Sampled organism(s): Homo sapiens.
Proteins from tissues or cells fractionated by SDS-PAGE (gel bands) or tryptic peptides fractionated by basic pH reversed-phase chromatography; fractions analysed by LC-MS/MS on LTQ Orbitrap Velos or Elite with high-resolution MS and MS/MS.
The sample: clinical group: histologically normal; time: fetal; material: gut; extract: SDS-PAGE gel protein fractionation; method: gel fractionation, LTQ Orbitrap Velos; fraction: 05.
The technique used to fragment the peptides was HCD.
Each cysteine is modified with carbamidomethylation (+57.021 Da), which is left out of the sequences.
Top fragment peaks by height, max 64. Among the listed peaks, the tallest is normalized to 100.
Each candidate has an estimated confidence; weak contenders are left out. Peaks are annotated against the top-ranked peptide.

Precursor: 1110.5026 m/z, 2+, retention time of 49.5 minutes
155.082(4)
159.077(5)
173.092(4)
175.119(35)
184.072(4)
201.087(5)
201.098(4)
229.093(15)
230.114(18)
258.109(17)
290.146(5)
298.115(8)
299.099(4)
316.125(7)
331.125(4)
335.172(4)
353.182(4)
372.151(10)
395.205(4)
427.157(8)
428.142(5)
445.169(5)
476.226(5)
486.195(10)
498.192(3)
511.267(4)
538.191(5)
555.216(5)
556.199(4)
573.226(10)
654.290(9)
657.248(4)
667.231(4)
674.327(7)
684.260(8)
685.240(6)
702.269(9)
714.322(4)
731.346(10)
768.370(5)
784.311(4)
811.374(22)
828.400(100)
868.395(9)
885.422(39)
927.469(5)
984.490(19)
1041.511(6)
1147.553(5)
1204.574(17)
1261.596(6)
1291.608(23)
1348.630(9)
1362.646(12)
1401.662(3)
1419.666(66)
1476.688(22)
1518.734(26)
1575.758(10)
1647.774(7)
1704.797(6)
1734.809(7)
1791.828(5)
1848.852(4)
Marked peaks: 731.35 [y6], 885.42 [y8], 984.49 [y9], 1041.51 [y10], 1204.57 [y11], 1261.60 [y12], 1348.63 [y13], 1419.67 [y14], 1476.69 [y15], 1575.76 [y16], 1704.80 [y17], 1791.83 [y18], 201.09 [b2], 714.32 [y6-NH3], 868.40 [y8-NH3], 1401.66 [y14-H2O], 498.19 [b5-H2O], 784.31 [b8-NH3], 173.09 [a2], 298.12 [int. NNS-H2O], 316.13 [int. NNS], 331.13 [int. NSE], 353.18 [int. PGPT], 445.17 [int. ENNS], 654.29 [int. PGPTWD]
Peptide candidates:
1. AENNSEVGASGYGVPGPTWDRG (95%)
PTMs: none | Bond coverage: 13 of 21 | Protein match: ATP-dependent RNA helicase A (DHX9, Q08211) | Protein positions: 121-142 | Species: Homo sapiens | Observed mass: 2218.991 Da | Residues the ladder does not order: A1-E2, P15-G16, P17-G22